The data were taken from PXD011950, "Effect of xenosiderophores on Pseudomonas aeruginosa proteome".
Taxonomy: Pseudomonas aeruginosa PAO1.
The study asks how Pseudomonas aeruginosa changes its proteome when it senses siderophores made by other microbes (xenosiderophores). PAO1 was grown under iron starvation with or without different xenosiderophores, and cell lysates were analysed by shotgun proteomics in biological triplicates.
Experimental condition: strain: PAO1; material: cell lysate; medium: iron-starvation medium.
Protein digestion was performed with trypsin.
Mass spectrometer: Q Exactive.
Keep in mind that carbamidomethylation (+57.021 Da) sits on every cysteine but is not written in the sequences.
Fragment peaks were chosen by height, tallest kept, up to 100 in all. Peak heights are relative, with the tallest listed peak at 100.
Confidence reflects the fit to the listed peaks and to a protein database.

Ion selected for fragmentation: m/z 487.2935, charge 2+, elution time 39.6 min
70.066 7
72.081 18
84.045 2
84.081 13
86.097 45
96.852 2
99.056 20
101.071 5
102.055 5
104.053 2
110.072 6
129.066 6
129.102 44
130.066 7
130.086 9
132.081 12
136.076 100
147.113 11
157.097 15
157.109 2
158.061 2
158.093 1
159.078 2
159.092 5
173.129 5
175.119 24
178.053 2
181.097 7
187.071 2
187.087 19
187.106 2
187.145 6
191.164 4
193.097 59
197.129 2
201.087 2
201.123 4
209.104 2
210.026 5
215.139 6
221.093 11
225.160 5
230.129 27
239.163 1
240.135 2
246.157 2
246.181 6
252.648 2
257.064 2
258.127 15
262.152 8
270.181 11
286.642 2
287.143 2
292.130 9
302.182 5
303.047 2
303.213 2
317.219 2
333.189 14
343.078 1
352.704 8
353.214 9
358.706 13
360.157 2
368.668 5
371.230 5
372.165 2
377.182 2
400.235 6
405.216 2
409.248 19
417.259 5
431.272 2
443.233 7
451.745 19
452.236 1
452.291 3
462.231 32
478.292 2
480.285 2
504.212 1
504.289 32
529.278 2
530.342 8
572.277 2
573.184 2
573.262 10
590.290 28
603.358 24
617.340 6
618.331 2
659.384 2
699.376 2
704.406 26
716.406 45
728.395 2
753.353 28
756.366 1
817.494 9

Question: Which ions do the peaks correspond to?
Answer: 175.12 is y1 | 303.21 is y2 | 417.26 is y4 | 504.29 is y5 | 252.65 is y5^2+ | 603.36 is y6 | 302.18 is y6^2+ | 704.41 is y7 | 352.70 is y7^2+ | 817.49 is y8 | 409.25 is y8^2+ | 157.10 is b2 | 270.18 is b3 | 371.23 is b4 | 400.24 is b9^2+ | 157.11 is y1-H2O | 158.09 is y1-NH3 | 353.21 is b4-H2O | 452.29 is b5-H2O | 129.10 is a2 | 478.29 is precursor-H2O^2+ | 72.08 is imm. V | 84.08 is imm. K-NH3 | 86.10 is imm. L/I

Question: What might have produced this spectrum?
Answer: GVLTVSGGKR (very high)

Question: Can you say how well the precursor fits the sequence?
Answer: The m/z should be 487.2931 in theory, so the error is +0.8 ppm.

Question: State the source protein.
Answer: Heat-shock protein IbpA (ibpA, Q9HZ98), residues 70 to 79.

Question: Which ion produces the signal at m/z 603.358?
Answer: Ion: y6. m/z: 603.358. Corresponds to the last 6 residues (VSGGKR), charge 1+.

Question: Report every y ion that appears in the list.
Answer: y1, y2, y4, y5, y6, y7 and y8.